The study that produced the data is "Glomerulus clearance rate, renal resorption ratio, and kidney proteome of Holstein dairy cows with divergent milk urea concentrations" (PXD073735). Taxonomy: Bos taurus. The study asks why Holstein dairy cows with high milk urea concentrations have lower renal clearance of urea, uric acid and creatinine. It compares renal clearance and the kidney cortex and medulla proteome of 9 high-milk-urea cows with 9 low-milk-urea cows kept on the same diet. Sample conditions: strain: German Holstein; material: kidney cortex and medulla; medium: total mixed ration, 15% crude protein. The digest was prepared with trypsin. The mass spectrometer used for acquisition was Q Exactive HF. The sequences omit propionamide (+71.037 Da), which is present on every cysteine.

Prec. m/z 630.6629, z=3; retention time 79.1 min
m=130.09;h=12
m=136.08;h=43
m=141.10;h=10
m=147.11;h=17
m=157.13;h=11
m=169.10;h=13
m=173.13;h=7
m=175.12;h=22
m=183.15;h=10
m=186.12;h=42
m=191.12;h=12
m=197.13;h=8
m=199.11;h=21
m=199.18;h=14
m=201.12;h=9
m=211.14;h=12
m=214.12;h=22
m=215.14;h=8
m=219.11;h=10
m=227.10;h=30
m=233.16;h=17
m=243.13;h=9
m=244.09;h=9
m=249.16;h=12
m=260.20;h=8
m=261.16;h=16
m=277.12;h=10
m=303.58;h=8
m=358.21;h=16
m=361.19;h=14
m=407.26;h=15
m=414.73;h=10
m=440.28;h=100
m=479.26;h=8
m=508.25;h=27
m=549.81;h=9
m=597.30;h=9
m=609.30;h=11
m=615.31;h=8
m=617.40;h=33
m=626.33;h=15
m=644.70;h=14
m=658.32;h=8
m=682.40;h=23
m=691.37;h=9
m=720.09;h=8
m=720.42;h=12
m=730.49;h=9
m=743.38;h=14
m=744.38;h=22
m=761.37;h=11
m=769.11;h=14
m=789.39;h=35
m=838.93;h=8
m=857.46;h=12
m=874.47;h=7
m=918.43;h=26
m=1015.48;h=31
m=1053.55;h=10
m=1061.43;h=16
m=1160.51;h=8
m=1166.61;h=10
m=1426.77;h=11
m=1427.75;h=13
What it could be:
1) FAADHFNEEVLPIFLK - 90%
Modifications: none | Elemental formula: C91H132N20O24 | Theoretical neutral mass: 1888.9723 Da | Precursor error: -2.9 ppm | Intensity explained: 14% | Cleavages seen: 7 of 15 | Observed mass: 1888.967 Da
Ions assigned:
m=130.09;h=12 <y1-17>
m=136.08;h=43 <unassigned>
m=141.10;h=10 <unassigned>
m=147.11;h=17 <y1>
m=157.13;h=11 <unassigned>
m=169.10;h=13 <unassigned>
m=173.13;h=7 <unassigned>
m=175.12;h=22 <unassigned>
m=183.15;h=10 <unassigned>
m=186.12;h=42 <unassigned>
m=191.12;h=12 <a2>
m=197.13;h=8 <unassigned>
m=199.11;h=21 <unassigned>
m=199.18;h=14 <unassigned>
m=201.12;h=9 <unassigned>
m=211.14;h=12 <unassigned>
m=214.12;h=22 <unassigned>
m=215.14;h=8 <unassigned>
m=219.11;h=10 <b2>
m=227.10;h=30 <unassigned>
m=233.16;h=17 <unassigned>
m=243.13;h=9 <unassigned>
m=244.09;h=9 <unassigned>
m=249.16;h=12 <unassigned>
m=260.20;h=8 <y2>
m=261.16;h=16 <unassigned>
m=277.12;h=10 <unassigned>
m=303.58;h=8 <unassigned>
m=358.21;h=16 <unassigned>
m=361.19;h=14 <unassigned>
m=407.26;h=15 <y3>
m=414.73;h=10 <unassigned>
m=440.28;h=100 <unassigned>
m=479.26;h=8 <unassigned>
m=508.25;h=27 <unassigned>
m=549.81;h=9 <unassigned>
m=597.30;h=9 <unassigned>
m=609.30;h=11 <unassigned>
m=615.31;h=8 <unassigned>
m=617.40;h=33 <y5>
m=626.33;h=15 <unassigned>
m=644.70;h=14 <unassigned>
m=658.32;h=8 <unassigned>
m=682.40;h=23 <unassigned>
m=691.37;h=9 <unassigned>
m=720.09;h=8 <unassigned>
m=720.42;h=12 <unassigned>
m=730.49;h=9 <y6>
m=743.38;h=14 <unassigned>
m=744.38;h=22 <unassigned>
m=761.37;h=11 <unassigned>
m=769.11;h=14 <unassigned>
m=789.39;h=35 <unassigned>
m=838.93;h=8 <unassigned>
m=857.46;h=12 <unassigned>
m=874.47;h=7 <unassigned>
m=918.43;h=26 <unassigned>
m=1015.48;h=31 <unassigned>
m=1053.55;h=10 <unassigned>
m=1061.43;h=16 <b9>
m=1160.51;h=8 <b10>
m=1166.61;h=10 <unassigned>
m=1426.77;h=11 <unassigned>
m=1427.75;h=13 <unassigned>
Likely co-fragmented peptide: QDFKLEIPEYFNFAK (3+, m/z 630.32): b2 244.09, y5 626.33, y6 789.39, b7 874.47, y7 918.43